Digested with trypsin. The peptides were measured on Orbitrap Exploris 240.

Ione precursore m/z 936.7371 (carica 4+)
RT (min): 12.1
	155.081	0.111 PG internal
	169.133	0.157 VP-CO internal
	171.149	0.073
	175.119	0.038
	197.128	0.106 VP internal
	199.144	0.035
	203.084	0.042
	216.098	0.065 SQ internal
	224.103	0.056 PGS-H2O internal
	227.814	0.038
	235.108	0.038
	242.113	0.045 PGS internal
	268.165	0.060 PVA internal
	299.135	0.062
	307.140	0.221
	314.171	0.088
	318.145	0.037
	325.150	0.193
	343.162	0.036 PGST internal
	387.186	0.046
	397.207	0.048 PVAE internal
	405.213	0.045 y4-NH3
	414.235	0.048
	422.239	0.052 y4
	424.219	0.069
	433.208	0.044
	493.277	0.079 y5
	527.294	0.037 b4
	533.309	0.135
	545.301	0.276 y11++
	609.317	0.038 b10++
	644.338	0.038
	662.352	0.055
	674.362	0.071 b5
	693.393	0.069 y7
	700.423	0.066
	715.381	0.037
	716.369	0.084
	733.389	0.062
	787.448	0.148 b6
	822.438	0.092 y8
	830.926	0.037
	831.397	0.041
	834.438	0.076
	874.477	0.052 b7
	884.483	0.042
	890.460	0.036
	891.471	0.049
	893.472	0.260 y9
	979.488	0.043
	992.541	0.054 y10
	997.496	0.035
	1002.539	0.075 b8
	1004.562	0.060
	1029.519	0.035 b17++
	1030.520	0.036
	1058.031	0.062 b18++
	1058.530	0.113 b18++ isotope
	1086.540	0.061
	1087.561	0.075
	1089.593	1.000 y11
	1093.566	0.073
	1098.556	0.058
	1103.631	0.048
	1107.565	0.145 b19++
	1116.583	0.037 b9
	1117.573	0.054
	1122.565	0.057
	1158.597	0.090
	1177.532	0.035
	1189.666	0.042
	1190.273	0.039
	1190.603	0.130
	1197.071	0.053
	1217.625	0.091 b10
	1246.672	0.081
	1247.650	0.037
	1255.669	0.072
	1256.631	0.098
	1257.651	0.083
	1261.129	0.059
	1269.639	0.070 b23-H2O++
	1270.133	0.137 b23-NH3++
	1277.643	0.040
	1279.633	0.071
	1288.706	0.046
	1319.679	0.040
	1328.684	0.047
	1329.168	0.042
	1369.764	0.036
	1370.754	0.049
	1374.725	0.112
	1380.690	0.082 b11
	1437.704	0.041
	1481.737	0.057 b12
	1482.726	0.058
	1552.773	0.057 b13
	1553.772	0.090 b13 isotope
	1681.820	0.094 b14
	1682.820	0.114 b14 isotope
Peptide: RIEQFLSQNTYTAEKFTGVPGSTVPVAETVAGFAK
Estimated probability: 99%
Theoretical neutral mass: 3742.9206 Da | Mass error: -0.4 ppm | Explained intensity: 52% | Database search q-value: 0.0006 | Residues the ladder does not order: R1-Q4, K15-T17, P20-V24, T29-V30, G32-K35
Looks chimeric with: LSDALGAGSMTGLPIIETK [z=2] - 387.186 b4, 700.423 y6, 1246.672 y12, 1374.725 y14